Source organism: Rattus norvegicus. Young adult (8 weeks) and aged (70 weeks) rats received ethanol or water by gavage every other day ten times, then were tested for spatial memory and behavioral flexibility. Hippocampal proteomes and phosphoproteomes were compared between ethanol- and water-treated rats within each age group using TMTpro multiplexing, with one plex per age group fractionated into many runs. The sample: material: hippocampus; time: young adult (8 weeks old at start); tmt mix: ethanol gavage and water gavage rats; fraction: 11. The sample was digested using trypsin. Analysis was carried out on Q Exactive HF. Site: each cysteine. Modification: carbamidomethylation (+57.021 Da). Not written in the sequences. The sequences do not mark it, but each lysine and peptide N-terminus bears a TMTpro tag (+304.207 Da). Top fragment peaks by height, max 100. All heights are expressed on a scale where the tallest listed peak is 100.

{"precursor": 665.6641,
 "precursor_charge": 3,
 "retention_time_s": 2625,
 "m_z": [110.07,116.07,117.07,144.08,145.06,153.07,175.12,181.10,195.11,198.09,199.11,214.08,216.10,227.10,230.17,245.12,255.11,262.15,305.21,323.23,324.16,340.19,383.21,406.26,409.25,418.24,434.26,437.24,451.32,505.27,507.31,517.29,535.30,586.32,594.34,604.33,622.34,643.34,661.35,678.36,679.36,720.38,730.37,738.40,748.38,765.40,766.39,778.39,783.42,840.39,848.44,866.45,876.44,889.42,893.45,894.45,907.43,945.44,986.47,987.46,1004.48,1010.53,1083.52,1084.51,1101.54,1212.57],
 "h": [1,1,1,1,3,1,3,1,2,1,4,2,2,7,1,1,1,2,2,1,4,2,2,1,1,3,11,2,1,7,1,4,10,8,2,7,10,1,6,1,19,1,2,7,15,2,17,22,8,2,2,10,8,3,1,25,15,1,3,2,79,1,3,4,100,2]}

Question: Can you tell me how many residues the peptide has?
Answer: 16 amino acid residues.

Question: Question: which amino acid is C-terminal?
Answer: Arginine, written R.

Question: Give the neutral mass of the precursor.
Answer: 1993.970 Da [(m/z − 1.00728) × 3].

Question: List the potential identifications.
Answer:
  ETSGSQPPELCSGVSR 99%

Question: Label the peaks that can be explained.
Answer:
| m/z | ion |
|---|---|
| 175.12 | y1 |
| 262.15 | y2 |
| 418.24 | y4 |
| 505.27 | y5 |
| 778.39 | y7 |
| 907.43 | y8 |
| 1004.48 | y9 |
| 1101.54 | y10 |
| 434.26 | b1 |
| 535.30 | b2 |
| 622.34 | b3 |
| 679.36 | b4 |
| 766.39 | b5 |
| 894.45 | b6 |
| 245.12 | y2-NH3 |
| 889.42 | y8-H2O |
| 986.47 | y9-H2O |
| 987.46 | y9-NH3 |
| 1083.52 | y10-H2O |
| 1084.51 | y10-NH3 |
| 1212.57 | y11-NH3 |
| 517.29 | b2-H2O |
| 604.33 | b3-H2O |
| 661.35 | b4-H2O |
| 748.38 | b5-H2O |
| 876.44 | b6-H2O |
| 406.26 | a1 |
| 507.31 | a2 |
| 594.34 | a3 |
| 738.40 | a5 |
| 866.45 | a6 |
| 117.07 | int. SG-CO |
| 145.06 | int. SG |
| 195.11 | int. PP |
| 198.09 | int. SQ-H2O |
| 199.11 | int. PE-CO |
| 216.10 | int. SQ |
| 227.10 | int. PE |
| 324.16 | int. PPE |
| 340.19 | int. PEL |
| 437.24 | int. PPEL |
| 305.21 | tag ion |

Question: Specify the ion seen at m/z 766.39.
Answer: The ion b5 accounts for m/z 766.39: the first 5 residues (ETSGS), charge 1+.

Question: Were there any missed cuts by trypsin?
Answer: No.

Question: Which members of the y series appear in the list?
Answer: y1, y2, y4, y5, y7, y8, y9 and y10.

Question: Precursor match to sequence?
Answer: Taking 665.6639 as the calculated m/z, the error equals +0.3 ppm.